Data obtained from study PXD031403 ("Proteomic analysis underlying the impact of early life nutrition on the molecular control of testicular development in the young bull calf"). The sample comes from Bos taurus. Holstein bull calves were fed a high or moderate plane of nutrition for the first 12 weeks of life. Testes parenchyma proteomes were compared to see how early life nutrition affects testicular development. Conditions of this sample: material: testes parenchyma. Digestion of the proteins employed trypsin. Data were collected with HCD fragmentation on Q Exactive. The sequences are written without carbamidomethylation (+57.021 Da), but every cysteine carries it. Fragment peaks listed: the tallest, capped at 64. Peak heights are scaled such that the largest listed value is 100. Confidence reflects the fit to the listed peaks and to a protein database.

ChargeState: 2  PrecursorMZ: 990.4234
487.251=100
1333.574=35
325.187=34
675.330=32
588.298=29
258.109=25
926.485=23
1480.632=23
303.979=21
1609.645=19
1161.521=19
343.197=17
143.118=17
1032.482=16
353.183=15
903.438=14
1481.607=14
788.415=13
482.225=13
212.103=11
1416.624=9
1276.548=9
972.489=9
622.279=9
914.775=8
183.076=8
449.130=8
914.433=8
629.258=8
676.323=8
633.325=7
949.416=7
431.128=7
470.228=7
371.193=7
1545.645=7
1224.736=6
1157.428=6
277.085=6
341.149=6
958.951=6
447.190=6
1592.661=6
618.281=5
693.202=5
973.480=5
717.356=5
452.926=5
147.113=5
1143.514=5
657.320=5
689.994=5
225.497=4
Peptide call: EAGIEM(ox)GDEEDLSTPNEK
Confidence in the match: firm
Mods: oxidation on M6; Formula: C79H126N20O37S; Bonds covered: 12 of 17; Protein: Aspartate--tRNA ligase, cytoplasmic (DARS1, Q3SYZ4); Neutral mass: 1978.832 Da
Fragment annotation: 147.113 [y1+ +K], 487.251 [y4+ +PNE], 588.298 [y5+ +T], 675.330 [y6+ +S], 788.415 [y7+ +L], 903.438 [y8+ +D], 1032.482 [y9+ +E], 1161.521 [y10+ +E], 1276.548 [y11+ +D], 1333.574 [y12+ +G], 1609.645 [y14+ +EM(ox)], 258.109 [b3+ +EAG], 371.193 [b4+ +I], 470.228 [y4-NH3+], 657.320 [y6-H2O+], 1143.514 [y10-H2O+], 1545.645 [y14-CH4SO+], 183.076 [b2-H2O+], 353.183 [b4-H2O+], 482.225 [b5-H2O+], 629.258 [b6-H2O+], 343.197 [a4+], 212.103 [int. PN], 277.085 [int. EM(ox)], 447.190 [int. GIEM(ox)], 449.130 [int. EM(ox)GD]